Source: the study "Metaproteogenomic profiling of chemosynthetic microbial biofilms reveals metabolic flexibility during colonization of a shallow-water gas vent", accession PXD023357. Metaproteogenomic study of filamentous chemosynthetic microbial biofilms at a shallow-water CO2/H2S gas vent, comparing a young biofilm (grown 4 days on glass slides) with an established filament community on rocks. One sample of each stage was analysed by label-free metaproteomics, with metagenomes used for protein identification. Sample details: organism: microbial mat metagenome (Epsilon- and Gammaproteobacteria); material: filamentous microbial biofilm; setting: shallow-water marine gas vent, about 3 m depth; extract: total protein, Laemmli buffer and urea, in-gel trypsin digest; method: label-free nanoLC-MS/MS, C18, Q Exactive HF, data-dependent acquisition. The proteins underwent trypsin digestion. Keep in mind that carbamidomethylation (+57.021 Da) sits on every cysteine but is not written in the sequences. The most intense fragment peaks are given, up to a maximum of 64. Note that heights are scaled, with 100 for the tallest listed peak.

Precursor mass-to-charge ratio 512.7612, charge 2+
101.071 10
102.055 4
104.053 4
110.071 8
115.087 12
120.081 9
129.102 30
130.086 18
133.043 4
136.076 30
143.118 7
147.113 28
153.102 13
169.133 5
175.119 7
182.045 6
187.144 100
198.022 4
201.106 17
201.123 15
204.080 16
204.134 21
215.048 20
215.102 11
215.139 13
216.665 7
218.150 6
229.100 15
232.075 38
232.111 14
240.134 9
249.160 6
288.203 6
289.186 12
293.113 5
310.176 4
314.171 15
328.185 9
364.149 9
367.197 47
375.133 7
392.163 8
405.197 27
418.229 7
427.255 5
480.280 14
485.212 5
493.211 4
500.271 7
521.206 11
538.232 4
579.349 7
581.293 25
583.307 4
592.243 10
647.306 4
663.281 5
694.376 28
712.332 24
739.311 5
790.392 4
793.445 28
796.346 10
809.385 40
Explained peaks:
147.11 y1
204.13 y2
367.20 y3
480.28 y4
579.35 y5
694.38 y6
793.45 y7
232.08 b2
129.10 y1-H2O
130.09 y1-NH3
204.08 a2
314.17 internal VDV
328.19 internal DVI
375.13 internal CVD
427.26 internal VDVI
133.04 C(cam) immonium
136.08 Y immonium
Potential peptides:
1) ACVDVIYGK	99%
Precursor mass error: +1.9 ppm
Measured neutral mass: 1023.508 Da
Order not fixed by the main ion series: A1-C2